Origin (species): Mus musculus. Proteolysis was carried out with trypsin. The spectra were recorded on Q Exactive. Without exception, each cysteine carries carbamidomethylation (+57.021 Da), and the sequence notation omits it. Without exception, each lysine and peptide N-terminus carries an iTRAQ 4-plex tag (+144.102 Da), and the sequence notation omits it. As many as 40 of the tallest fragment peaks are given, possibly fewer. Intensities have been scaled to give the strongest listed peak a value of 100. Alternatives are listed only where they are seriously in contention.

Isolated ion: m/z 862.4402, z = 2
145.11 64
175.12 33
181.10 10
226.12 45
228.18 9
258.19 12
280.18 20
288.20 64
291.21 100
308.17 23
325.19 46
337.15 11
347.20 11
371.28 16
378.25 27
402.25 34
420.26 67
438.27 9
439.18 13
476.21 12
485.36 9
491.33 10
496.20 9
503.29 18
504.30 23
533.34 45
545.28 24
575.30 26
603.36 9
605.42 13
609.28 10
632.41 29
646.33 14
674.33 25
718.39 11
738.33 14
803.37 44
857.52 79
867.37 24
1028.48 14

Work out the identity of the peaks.
291.21 y1; 857.52 y6; 420.26 y2; 145.11 intact tag; 325.19 int. PQV; 533.34 y3; 226.12 int. PQ; 803.37 b6-CH4SO; 402.25 y2-H2O; 632.41 y4; 674.33 b5-CH4SO; 545.28 b4-CH4SO; 867.37 b6; 308.17 b1; 280.18 a1; 738.33 b5; 1028.48 b8-CH4SO; 609.28 b4; 438.27 int. PQVI

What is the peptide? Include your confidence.
YGPM[Oxidation]EEPQVIEK (99%)

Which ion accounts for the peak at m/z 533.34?
m/z 533.34: y3, the last 3 residues (IEK), charge 1+.

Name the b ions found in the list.
b1, b4, b5 and b6.

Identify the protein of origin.
Phospholipid hydroperoxide glutathione peroxidase GPX4 (Gpx4, O70325), residues 180 to 191.

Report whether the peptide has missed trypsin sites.
It has none.